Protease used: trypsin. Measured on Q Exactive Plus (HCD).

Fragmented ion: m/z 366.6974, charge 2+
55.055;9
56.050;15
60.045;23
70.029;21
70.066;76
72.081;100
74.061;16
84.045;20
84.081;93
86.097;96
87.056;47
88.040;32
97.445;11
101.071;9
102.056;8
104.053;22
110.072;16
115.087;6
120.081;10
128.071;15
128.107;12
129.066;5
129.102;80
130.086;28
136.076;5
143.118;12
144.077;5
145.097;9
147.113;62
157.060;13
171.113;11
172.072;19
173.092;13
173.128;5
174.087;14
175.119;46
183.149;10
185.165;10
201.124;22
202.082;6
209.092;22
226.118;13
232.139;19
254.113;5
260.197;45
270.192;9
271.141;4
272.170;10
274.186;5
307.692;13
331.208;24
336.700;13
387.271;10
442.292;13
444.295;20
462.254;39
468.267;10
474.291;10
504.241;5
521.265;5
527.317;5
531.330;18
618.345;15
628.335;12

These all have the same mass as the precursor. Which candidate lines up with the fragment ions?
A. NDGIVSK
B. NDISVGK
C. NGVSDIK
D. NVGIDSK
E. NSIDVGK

C (NGVSDIK).

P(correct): 0.99
Interpreted peaks:
60.045 → S immonium
72.081 → V immonium
84.081 → K-NH3 immonium
86.097 → L/I immonium
87.056 → a1
88.040 → D immonium
129.102 → y1-H2O
130.086 → y1-NH3
144.077 → a2
147.113 → y1
172.072 → b2
254.113 → b3-NH3
260.197 → y2
271.141 → b3
462.254 → y4
618.345 → y6